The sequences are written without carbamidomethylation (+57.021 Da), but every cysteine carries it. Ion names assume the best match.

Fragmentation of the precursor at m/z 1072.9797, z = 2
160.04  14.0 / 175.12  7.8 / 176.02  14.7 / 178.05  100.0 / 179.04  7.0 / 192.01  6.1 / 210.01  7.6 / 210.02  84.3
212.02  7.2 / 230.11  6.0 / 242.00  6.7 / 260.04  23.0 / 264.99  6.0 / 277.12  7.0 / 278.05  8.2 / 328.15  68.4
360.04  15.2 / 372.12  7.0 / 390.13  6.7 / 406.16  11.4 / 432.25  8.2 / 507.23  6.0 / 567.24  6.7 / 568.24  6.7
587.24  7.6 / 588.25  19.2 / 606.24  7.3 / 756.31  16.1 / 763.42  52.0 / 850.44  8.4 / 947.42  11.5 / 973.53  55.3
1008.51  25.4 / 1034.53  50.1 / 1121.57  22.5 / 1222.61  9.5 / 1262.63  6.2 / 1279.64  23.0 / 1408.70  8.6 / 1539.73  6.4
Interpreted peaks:
175.12	y1
432.25	y4
763.42	y7
850.44	y8
1034.53	y10
1121.57	y11
1222.61	y12
1279.64	y13
1539.73	y15
606.24	b5
372.12	int(EEM-H2O)
390.13	int(EEM)
406.16	int(FEE)
Best hit: EAFEEMEGTSPSSPPHSVAR
Confidence in the match: 99%
Competing matches: -
Modifications: none
Monoisotopic mass: 2143.9480 Da
Precursor error: -1.5 ppm
Cleavages seen: 9 of 19
Protein match: Tensin-1 (Tns1, E9Q0S6)
Protein positions: 1106-1125
Order not fixed by the main ion series: E1-E5, M6-E7, P11-S12, P14-H16, S17-A19

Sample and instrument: Organism: Mus musculus. Protein cleavage by trypsin. Recorded on Q Exactive HF. The software merged each recognised isotope cluster into one peak at charge 1.